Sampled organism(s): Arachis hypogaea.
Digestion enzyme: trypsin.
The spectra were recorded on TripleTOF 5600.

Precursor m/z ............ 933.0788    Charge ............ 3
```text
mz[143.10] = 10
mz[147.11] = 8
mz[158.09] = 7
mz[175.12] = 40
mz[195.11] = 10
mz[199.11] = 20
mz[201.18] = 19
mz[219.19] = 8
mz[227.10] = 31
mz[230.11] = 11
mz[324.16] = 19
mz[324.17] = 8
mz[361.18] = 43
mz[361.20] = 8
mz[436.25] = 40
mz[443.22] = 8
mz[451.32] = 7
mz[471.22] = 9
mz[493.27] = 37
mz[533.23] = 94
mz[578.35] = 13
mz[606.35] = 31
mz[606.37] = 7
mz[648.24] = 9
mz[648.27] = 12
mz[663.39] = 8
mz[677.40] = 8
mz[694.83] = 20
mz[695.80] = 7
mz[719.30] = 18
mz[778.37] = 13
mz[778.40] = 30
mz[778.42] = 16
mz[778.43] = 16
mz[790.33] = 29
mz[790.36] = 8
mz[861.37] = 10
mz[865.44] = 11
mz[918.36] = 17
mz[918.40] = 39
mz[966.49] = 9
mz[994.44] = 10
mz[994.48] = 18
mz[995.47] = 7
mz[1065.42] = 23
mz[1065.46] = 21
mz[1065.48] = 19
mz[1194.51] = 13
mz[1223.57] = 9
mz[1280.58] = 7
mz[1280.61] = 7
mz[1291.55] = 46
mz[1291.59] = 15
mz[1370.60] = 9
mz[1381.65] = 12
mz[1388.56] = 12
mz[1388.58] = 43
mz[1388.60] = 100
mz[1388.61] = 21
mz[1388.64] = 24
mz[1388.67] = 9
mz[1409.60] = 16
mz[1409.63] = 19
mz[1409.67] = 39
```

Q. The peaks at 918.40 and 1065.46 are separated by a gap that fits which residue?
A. Observed 147.06, residue mass 147.07, matched to phenylalanine (F).

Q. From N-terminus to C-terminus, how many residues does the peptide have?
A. It contains 25 residues.

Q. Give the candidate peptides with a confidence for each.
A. (+304.21)-MGLGN(+0.98)SETQGEPPEFGAAADGDADR, probability 99%

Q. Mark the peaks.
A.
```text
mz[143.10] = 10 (?)
mz[147.11] = 8 (?)
mz[158.09] = 7 (y1-NH3)
mz[175.12] = 40 (y1)
mz[195.11] = 10 (internal PP)
mz[199.11] = 20 (internal EP-CO)
mz[201.18] = 19 (?)
mz[219.19] = 8 (?)
mz[227.10] = 31 (internal EP)
mz[230.11] = 11 (internal TQ)
mz[324.16] = 19 (internal EPP)
mz[324.17] = 8 (?)
mz[361.18] = 43 (y3)
mz[361.20] = 8 (?)
mz[436.25] = 40 (b1)
mz[443.22] = 8 (?)
mz[451.32] = 7 (?)
mz[471.22] = 9 (?)
mz[493.27] = 37 (b2)
mz[533.23] = 94 (y5)
mz[578.35] = 13 (a3)
mz[606.35] = 31 (b3)
mz[606.37] = 7 (?)
mz[648.24] = 9 (?)
mz[648.27] = 12 (y6)
mz[663.39] = 8 (b4)
mz[677.40] = 8 (?)
mz[694.83] = 20 (?)
mz[695.80] = 7 (?)
mz[719.30] = 18 (y7)
mz[778.37] = 13 (?)
mz[778.40] = 30 (b5)
mz[778.42] = 16 (?)
mz[778.43] = 16 (?)
mz[790.33] = 29 (y8)
mz[790.36] = 8 (?)
mz[861.37] = 10 (y9)
mz[865.44] = 11 (b6)
mz[918.36] = 17 (?)
mz[918.40] = 39 (y10)
mz[966.49] = 9 (a7)
mz[994.44] = 10 (?)
mz[994.48] = 18 (b7)
mz[995.47] = 7 (?)
mz[1065.42] = 23 (?)
mz[1065.46] = 21 (y11)
mz[1065.48] = 19 (?)
mz[1194.51] = 13 (y12)
mz[1223.57] = 9 (b9)
mz[1280.58] = 7 (?)
mz[1280.61] = 7 (b10)
mz[1291.55] = 46 (y13)
mz[1291.59] = 15 (?)
mz[1370.60] = 9 (y14-H2O)
mz[1381.65] = 12 (a11)
mz[1388.56] = 12 (?)
mz[1388.58] = 43 (?)
mz[1388.60] = 100 (?)
mz[1388.61] = 21 (y14)
mz[1388.64] = 24 (?)
mz[1388.67] = 9 (?)
mz[1409.60] = 16 (?)
mz[1409.63] = 19 (?)
mz[1409.67] = 39 (b11)
```

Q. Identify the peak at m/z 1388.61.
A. At m/z 1388.61: y14, corresponding to the last 14 residues (PPEFGAAADGDADR), charge 1+.

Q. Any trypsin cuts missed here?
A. No.

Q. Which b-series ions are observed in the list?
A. b1, b2, b3, b4, b5, b6, b7, b9, b10 and b11.